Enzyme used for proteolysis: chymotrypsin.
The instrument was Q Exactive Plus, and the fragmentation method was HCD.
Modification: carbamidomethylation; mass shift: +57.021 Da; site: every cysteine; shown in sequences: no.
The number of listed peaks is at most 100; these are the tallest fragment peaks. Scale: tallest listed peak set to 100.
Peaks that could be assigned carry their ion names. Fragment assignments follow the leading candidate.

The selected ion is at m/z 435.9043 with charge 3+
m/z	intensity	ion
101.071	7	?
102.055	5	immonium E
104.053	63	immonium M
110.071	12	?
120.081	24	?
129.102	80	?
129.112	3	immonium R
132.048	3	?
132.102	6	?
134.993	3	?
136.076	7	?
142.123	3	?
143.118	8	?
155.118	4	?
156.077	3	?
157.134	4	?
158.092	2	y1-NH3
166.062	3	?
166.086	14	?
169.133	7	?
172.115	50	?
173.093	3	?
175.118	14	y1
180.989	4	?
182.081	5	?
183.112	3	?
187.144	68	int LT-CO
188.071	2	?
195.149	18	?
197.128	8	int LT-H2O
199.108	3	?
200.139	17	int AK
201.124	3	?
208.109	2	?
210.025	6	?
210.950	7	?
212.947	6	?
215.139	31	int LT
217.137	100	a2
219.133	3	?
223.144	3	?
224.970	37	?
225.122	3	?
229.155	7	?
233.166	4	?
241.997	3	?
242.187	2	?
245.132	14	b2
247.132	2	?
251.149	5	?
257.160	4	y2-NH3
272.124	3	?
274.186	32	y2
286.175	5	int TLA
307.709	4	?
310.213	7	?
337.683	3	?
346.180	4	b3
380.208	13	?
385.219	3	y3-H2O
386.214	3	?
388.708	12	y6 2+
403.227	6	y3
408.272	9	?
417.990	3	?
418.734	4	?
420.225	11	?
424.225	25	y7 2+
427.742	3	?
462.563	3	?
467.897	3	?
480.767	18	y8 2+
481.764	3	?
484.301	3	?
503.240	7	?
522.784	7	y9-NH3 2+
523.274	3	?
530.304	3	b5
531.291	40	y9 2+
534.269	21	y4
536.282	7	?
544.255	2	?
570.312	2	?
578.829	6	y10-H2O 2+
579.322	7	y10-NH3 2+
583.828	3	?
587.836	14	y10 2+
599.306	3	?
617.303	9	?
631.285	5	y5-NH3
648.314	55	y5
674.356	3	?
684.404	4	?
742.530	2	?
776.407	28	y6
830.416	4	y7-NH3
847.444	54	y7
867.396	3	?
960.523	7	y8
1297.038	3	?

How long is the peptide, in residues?
It contains 11 residues.

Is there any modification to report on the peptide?
No reportable modification.

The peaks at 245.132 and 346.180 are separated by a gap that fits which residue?
Difference 101.048, in line with threonine (T) (residue mass 101.048).

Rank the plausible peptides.
  MLTLAKNMEVR, 99%